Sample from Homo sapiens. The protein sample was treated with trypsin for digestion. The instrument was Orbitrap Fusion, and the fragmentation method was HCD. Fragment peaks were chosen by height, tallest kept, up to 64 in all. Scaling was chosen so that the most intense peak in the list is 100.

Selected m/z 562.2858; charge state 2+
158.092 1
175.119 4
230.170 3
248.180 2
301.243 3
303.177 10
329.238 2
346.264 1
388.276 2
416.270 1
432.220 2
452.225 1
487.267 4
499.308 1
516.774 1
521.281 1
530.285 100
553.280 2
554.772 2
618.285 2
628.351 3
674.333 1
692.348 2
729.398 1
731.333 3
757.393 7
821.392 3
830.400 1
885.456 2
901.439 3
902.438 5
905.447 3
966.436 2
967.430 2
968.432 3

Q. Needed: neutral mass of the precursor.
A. M = (m/z − 1.00728) × 2 = 1122.557 Da.

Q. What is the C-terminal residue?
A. R, arginine.

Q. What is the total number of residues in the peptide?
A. The peptide is 7 residues long.

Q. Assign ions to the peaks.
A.
- 175.12: y(1) +R
- 303.18: y(2) +Q
- 432.22: y(3) +E
- 329.24: b(1) +(tmt)-V
- 416.27: b(2) +S
- 692.35: b(4) +M(ox)E
- 821.39: b(5) +E
- 158.09: y(1)-NH3
- 731.33: y(6)-CH4SO
- 499.31: b(3)-CH4SO
- 628.35: b(4)-CH4SO
- 674.33: b(4)-H2O
- 757.39: b(5)-CH4SO
- 885.46: b(6)-CH4SO
- 301.24: a(1)
- 388.28: a(2)
- 530.29: p-CH4SO++
- 553.28: p-H2O++
- 230.17: tag ion

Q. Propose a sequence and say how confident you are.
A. (tmt)-VSM(ox)EEQR, 0.99